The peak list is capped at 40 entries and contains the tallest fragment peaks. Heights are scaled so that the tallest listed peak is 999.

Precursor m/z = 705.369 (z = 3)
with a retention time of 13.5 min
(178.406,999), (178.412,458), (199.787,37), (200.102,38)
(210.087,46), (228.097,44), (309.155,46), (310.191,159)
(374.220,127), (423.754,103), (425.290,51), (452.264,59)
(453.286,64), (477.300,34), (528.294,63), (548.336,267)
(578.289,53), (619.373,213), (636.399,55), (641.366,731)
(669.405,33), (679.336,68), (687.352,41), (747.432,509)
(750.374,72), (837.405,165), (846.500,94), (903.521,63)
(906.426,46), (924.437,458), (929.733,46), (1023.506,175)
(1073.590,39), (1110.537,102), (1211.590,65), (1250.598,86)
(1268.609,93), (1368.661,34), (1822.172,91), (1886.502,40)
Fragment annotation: 578.289 y5; 679.336 y6 +T; 750.374 y7 +A; 837.405 y8 +S; 924.437 y9 +S; 1023.506 y10 +V; 1110.537 y11 +S; 1211.590 y12 +T; 1268.609 y13 +G; 477.300 b2 +[TMTpro]-TA; 548.336 b3 +A; 619.373 b4 +A; 747.432 b5 +Q; 846.500 b6 +V; 903.521 b7 +G; 906.426 y9-H2O; 1250.598 y13-H2O; 1073.590 b9-H2O; 200.102 int AQ
Best match: [TMTpro]-TAAAQVGTSVSSATNTSTR
Probability: 0.99
Monoisotopic mass: 2113.0936 Da
Bond coverage: 13 of 18
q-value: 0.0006
Protein: Host cell factor 1 (HCFC1, P51610)
Protein positions: 612-630
Species: Homo sapiens
Observed mass: 2113.085 Da
Order taken from the database: T1-A2, N15-R19

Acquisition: Sample source (organism): Homo sapiens. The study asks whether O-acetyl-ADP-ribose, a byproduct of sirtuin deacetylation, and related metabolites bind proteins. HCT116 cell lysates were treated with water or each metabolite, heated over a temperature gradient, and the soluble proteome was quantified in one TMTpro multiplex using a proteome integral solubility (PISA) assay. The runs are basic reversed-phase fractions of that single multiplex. Peptides were generated by digestion with trypsin. Instrument and fragmentation method: Orbitrap Fusion Lumos, HCD.